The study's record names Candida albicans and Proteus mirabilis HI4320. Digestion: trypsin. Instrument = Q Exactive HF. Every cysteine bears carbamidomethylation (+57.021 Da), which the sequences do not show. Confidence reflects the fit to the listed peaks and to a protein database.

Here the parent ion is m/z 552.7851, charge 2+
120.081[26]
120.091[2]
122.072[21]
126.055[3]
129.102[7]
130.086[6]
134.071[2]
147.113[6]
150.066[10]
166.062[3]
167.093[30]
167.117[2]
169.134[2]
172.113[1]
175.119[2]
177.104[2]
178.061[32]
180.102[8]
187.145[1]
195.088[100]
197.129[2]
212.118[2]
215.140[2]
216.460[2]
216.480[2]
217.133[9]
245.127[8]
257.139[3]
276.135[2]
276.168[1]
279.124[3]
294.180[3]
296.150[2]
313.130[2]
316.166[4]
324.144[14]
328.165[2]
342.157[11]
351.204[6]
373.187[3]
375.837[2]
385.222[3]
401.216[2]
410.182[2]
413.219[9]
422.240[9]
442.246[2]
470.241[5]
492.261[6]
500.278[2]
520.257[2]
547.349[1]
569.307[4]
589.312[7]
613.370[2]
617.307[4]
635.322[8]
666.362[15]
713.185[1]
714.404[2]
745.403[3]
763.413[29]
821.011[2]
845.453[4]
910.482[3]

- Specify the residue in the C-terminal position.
  It is lysine (K).

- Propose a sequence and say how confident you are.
  * GHFPPFAGFK (0.99)

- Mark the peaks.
  - b2, 195.09
- a2, 167.09
- y7, 763.41
- immonium F, 120.08
- y6, 666.36
- b3-H2O, 324.14
- b3, 342.16
- y4, 422.24
- int(PPFA), 413.22
- int(FP-CO), 217.13
- int(FP), 245.13
- y1-H2O, 129.10
- y1, 147.11
- y1-NH3, 130.09
- y3, 351.20
- int(PPFAG), 470.24
- int(PPFAGF), 617.31
- int(PFA), 316.17
- y5, 569.31
- y2, 294.18
- y8, 910.48
- int(PFAG), 373.19
- int(FAG), 276.14
- int(PFAGF), 520.26
- y2-H2O, 276.17

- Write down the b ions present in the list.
  b2 and b3.

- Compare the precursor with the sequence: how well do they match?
  Calculated m/z: 552.7849; error: +0.4 ppm.

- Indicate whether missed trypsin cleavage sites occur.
  Missed sites: 0.